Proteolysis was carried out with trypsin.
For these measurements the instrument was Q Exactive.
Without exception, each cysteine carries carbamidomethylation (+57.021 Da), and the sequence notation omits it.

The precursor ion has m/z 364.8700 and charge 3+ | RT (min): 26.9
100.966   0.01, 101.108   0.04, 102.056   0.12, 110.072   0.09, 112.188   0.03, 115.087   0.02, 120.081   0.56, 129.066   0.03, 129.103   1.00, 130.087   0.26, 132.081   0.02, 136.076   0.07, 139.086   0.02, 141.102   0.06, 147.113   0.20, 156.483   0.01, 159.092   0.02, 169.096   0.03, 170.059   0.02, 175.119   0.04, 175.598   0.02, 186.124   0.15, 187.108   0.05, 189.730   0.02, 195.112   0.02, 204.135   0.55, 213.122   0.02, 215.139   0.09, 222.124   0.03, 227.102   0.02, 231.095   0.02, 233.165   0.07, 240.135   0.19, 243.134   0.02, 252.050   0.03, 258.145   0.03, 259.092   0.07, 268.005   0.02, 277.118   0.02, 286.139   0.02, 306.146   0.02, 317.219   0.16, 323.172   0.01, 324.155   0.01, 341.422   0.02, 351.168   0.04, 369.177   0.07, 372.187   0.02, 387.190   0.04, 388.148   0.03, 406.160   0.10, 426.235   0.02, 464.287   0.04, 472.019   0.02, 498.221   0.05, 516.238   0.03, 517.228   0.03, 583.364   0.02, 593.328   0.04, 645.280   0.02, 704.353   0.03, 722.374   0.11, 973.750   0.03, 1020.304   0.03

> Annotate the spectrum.
y1-H2O at 129.10; Imm-F at 120.08; y2 at 204.14; y1-NH3 at 130.09; y1 at 147.11; internal EK-H2O at 240.14; y3 at 317.22; y2-H2O at 186.12; Imm-E at 102.06; y6 at 722.37; internal EEF at 406.16; a2 at 215.14; internal EKE-H2O at 369.18; internal EE at 259.09; y2-NH3 at 187.11; y5 at 593.33; y4 at 464.29; Imm-K at 101.11; internal EKE at 387.19; internal EK at 258.15; y6-H2O at 704.35; internal EEF-H2O at 388.15; b2 at 243.13; internal EF at 277.12

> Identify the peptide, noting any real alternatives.
LEKEEFIGK
Probability correct: 99%

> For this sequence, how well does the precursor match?
The m/z calculates to 364.8694, so the error is +1.7 ppm.

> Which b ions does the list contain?
b2.

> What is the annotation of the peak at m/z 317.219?
m/z: 317.219 | Ion: y3 | Description: the last 3 residues (IGK), charge 1+

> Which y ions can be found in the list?
y1, y2, y3, y4, y5 and y6.